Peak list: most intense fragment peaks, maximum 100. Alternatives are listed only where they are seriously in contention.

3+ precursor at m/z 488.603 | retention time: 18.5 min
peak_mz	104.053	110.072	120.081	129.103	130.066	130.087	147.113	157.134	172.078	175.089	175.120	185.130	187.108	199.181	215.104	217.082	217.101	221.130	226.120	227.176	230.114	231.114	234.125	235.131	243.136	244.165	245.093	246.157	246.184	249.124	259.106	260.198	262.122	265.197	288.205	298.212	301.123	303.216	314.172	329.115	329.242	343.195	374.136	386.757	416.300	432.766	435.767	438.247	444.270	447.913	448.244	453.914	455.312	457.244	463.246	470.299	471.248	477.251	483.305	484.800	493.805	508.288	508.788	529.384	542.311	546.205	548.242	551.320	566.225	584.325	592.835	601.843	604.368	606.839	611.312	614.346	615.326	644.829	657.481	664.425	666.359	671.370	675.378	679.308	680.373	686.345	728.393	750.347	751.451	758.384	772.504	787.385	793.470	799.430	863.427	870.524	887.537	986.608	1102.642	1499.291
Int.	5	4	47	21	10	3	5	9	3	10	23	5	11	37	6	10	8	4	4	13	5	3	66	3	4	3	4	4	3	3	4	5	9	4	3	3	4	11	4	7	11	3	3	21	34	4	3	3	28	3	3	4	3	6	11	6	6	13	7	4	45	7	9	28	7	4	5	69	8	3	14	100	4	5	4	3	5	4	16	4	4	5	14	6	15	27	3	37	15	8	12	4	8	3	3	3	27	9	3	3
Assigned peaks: 120.08 imm. F, 175.12 y1, 187.11 int. DV-CO, 199.18 int. II-CO, 215.10 int. DV, 217.08 int. TD, 221.13 int. FT-CO, 227.18 int. II, 231.11 int. FT-H2O, 234.13 a2, 245.09 b2-NH3, 249.12 int. FT, 262.12 b2, 265.20 y4^2, 303.22 y2, 329.24 y5^2, 386.76 y6^2, 416.30 y3, 444.27 y7^2, 470.30 int. DKII, 484.80 y8-H2O^2, 493.81 y8^2, 529.38 y4, 542.31 y9-H2O^2, 551.32 y9^2, 592.84 y10-H2O^2, 601.84 y10^2, 657.48 y5, 675.38 y11^2, 772.50 y6, 887.54 y7, 986.61 y8
Shortlist: {"NFTDVDDKIIKR": "firm, 99%"}
Modifications: none; Explained intensity: 62%; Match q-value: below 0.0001; Source protein: Cysteine--tRNA ligase (cysS, Q72BQ5); Residues: 65-76; Protein's organism: Nitratidesulfovibrio vulgaris; Precursor neutral mass: 1462.787 Da

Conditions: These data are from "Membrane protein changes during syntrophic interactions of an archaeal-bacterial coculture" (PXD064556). The study's record names Nitratidesulfovibrio vulgaris str. Hildenborough and Methanococcus maripaludis S2. Sample details: material: whole cells; medium: CCMA medium, anaerobic, 37 °C; time: stationary phase. Protease: trypsin. Mass spectrometer: Orbitrap Exploris 480. Fragmentation method: HCD.